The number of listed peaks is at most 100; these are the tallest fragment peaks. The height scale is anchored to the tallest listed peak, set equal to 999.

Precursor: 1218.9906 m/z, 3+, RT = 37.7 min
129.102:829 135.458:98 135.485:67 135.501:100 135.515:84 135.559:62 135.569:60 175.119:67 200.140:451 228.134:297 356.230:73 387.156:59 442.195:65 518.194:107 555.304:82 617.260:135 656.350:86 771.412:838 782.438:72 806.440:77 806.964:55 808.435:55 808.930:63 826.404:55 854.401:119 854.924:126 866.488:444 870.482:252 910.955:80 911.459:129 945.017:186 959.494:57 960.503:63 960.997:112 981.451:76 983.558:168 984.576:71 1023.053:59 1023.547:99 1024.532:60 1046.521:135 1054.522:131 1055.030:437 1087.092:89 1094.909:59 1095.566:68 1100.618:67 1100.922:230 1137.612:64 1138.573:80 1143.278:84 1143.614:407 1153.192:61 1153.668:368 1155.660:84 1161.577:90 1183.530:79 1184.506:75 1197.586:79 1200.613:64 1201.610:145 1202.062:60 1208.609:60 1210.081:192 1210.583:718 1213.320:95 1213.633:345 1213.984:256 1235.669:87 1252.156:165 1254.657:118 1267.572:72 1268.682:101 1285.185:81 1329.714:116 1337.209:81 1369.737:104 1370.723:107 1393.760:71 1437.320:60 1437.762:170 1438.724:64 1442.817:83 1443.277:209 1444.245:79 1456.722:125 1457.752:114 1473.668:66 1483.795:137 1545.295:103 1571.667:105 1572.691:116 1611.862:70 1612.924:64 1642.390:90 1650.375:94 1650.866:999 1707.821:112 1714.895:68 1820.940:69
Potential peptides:
  NIKPITDTGFVSKDIEWVKNTDGLLVPANSNLR | 90%
Elemental formula: C163H264N44O51 | Monoisotopic mass: 3653.9417 Da | Precursor mass error: +2.3 ppm | Share of listed intensity explained: 27% | Cleavages seen: 13 of 32 | Source protein: Poly(Beta-D-mannuronate) lyase (Celly_0294, F0RHM0) | Protein positions: 395-427 | Species: Cellulophaga lytica | Residues the ladder does not order: N1-I2, P4-I5, T6-D7, T8-V18, G23-L24, P27-L32
What each peak is:
- y1, 175.119
- a2, 200.140
- b2, 228.134
- b3, 356.230
- y6-H2O, 656.350
- y7, 771.412
- b7, 782.438
- y15++, 806.440
- y8, 870.482
- y9, 983.558
- y31+++, 1143.278
- b20++, 1143.614
- y11, 1153.668
- parent-NH3+++, 1213.320
- y12, 1268.682
- y13, 1369.737
- y14, 1483.795
- y28++, 1545.295
- y15, 1611.862
- y30++, 1650.375

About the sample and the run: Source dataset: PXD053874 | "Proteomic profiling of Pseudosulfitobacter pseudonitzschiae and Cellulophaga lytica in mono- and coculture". Species listed for the study: Cellulophaga lytica and Pseudosulfitobacter pseudonitzschiae. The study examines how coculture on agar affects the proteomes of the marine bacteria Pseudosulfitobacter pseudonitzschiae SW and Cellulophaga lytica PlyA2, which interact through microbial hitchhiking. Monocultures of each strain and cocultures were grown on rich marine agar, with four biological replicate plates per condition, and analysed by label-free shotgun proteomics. Proteolysis: trypsin. Acquired on Orbitrap Exploris 480 with HCD.